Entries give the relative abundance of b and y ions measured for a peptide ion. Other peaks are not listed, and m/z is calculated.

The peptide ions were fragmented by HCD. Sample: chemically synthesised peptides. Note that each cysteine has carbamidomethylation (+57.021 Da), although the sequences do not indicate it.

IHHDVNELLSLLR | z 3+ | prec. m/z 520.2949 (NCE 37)
175.119 24 y1
251.150 11 b2
252.122 4 b4++
288.203 9 y2
301.656 4 b5++
358.677 19 b6++
388.209 12 b3
401.287 15 y3
423.199 22 b7++
479.741 4 b8++
488.319 99 y4
503.236 20 b4
601.403 100 y5
602.305 14 b5
714.487 19 y6
716.347 14 b6
843.530 5 y7
845.390 26 b7
957.573 2 y8
958.474 4 b8

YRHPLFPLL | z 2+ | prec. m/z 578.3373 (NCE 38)
132.102 5 y1
245.186 19 y2
277.645 9 b4++
334.187 34 b5++
342.239 33 y3
407.722 28 b6++
456.248 13 b7++
457.231 60 b3
489.307 6 y4
554.283 10 b4
667.367 53 b5
814.436 100 b6
911.489 1 b7
1024.573 3 b8

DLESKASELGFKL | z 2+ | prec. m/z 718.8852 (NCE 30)
132.102 8 y1
229.118 81 b2
260.197 100 y2
358.161 41 b3
407.265 11 y3
445.193 16 b4
464.287 27 y4
496.792 8 y9++
540.308 30 y10++
573.288 8 b5
577.371 24 y5
604.830 32 y11++
644.325 24 b6
653.338 5 b12++
661.372 30 y12++
706.413 8 y6
793.445 30 y7
860.400 16 b8
864.483 65 y8
973.484 11 b9
992.578 22 y9
1030.505 24 b10
1079.609 54 y10
1177.573 32 b11
1208.652 24 y11

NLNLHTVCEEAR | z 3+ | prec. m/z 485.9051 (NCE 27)
175.119 6 y1
228.134 23 b2
246.156 20 y2
332.640 12 y5++
342.177 2 b3
347.188 5 b6++
375.199 13 y3
501.227 58 y8++
504.241 24 y4
557.769 22 y9++
592.320 2 b5
605.780 20 b10++
614.791 100 y10++
641.298 1 b11++
664.272 45 y5
671.333 27 y11++
693.368 2 b6
763.340 18 y6
864.388 32 y7
952.467 1 b8
1001.447 10 y8